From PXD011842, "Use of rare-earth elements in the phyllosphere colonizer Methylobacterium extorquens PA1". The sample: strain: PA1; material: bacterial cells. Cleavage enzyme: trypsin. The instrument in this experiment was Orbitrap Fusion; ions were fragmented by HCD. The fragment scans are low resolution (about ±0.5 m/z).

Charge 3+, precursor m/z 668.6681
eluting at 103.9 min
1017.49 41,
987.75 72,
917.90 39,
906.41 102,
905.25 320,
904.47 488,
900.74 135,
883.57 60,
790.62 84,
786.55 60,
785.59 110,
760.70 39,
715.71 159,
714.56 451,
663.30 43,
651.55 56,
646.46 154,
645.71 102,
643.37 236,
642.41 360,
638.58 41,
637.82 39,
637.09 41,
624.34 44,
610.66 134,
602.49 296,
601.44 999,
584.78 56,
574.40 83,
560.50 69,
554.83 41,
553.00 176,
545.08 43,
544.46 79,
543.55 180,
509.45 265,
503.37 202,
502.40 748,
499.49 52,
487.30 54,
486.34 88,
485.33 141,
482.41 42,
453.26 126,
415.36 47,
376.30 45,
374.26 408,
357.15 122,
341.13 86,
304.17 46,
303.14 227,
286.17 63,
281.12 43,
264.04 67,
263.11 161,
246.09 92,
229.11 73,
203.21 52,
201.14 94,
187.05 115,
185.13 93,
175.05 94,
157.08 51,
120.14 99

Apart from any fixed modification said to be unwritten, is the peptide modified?
Yes, this peptide carries carbamidomethylation on C1.

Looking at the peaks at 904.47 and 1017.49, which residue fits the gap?
That is a gap of 113.02, so it matches leucine or isoleucine (L/I) (residue mass 113.08).

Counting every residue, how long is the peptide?
Number of residues: 19.

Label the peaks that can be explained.
y3 at 303.14, y4 at 374.26, y5 at 502.40, y6 at 601.44, y7 at 714.56, y8 at 785.59, y10 at 987.75, b6 at 642.41, b8 at 904.47, b9 at 1017.49, b9²⁺ at 509.45, b10²⁺ at 553.00, b11²⁺ at 610.66, y3-NH3 at 286.17, y9-NH3 at 883.57, b6-H2O at 624.34, y5-NH3 or y10-H2O²⁺ at 485.33, Imm-F at 120.14, y5 isotope at 503.37, y6 isotope at 602.49, y7 isotope at 715.71, y8 isotope at 786.55

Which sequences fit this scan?
1. C(cam)PVDAVFDLSDALVQAGAR 99%